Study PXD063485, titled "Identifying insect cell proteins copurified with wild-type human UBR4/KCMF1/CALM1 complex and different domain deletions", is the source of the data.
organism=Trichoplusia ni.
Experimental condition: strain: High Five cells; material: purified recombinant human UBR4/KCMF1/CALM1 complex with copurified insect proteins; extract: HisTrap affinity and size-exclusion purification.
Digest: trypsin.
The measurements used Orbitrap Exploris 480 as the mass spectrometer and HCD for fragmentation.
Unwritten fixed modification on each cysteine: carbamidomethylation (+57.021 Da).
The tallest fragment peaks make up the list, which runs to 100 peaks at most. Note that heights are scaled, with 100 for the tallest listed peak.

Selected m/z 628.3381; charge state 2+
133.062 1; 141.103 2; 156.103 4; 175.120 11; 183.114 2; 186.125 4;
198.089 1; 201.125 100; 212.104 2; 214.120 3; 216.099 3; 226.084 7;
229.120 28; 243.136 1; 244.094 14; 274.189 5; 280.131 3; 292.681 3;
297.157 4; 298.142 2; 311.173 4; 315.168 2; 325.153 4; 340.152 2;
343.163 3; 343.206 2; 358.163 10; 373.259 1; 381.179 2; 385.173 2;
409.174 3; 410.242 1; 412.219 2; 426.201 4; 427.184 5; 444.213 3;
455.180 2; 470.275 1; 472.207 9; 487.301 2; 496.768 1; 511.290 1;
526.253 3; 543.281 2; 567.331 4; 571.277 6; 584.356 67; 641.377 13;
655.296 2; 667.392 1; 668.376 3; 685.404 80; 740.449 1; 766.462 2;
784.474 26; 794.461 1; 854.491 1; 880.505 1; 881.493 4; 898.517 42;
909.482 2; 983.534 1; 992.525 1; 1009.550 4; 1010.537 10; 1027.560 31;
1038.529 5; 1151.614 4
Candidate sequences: {"DIENVTPNVVR": 0.99}
Modified residues: none
Formula: C53H90N16O19
Precursor error: +3.8 ppm
Explained intensity: 89%
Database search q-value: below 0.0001
Organism: Trichoplusia ni
Fragment annotation:
mz,ion
201.125,a2+
685.404,y6+
584.356,y5+
898.517,y8+
1027.560,y9+
229.120,b2+
784.474,y7+
244.094,internal EN
175.120,y1+
358.163,b3+
1010.537,y9-NH3+
472.207,b4+
226.084,internal EN-H2O
571.277,b5+
274.189,y2+
1009.550,y9-H2O+
567.331,y5-NH3+
297.157,internal NVT-H2O
325.153,internal ENV-H2O
186.125,internal NV-CO
881.493,y8-NH3+
311.173,internal PNV
292.681,y5++
668.376,y6-NH3+
343.163,internal ENV
214.120,internal NV
216.099,internal EN-CO
444.213,a4+
212.104,internal PN
455.180,b4-NH3+
315.168,internal NVT
655.296,b6-NH3+
340.152,b3-H2O+
487.301,y4+
343.206,y6++
412.219,internal NVTP
766.462,y7-H2O+
543.281,a5+
667.392,y6-H2O+
373.259,y3+
410.242,internal PNVV
243.136,internal IE
880.505,y8-H2O+
470.275,y4-NH3+